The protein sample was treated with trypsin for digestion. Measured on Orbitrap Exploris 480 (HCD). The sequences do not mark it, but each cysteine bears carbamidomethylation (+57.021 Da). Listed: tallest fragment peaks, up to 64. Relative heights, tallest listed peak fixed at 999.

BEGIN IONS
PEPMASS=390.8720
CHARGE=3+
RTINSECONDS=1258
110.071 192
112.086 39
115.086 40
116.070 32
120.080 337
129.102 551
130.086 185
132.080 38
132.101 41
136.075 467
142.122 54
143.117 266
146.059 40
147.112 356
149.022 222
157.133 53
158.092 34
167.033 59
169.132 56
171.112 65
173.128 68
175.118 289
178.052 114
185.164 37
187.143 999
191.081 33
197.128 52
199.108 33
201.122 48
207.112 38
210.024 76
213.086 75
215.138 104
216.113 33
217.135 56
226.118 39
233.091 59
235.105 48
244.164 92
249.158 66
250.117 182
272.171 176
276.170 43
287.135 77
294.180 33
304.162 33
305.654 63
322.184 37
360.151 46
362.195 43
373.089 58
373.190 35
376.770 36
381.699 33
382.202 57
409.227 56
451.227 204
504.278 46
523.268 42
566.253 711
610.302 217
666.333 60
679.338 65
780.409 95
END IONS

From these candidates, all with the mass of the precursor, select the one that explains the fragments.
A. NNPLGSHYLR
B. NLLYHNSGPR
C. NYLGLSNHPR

Best fit: C
Series b and y, matched ions: 1 for A, 3 for B and 8 for C.

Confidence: 0.99
Assignments:
110.07: imm(H)
112.09: imm(R-NH3)
136.08: imm(Y)
158.09: y1-NH3
175.12: y1
250.12: a2
272.17: y2
305.65: y5++
362.20: y6++
381.70: y7-H2O++
409.23: y3
523.27: y4
610.30: y5
780.41: y7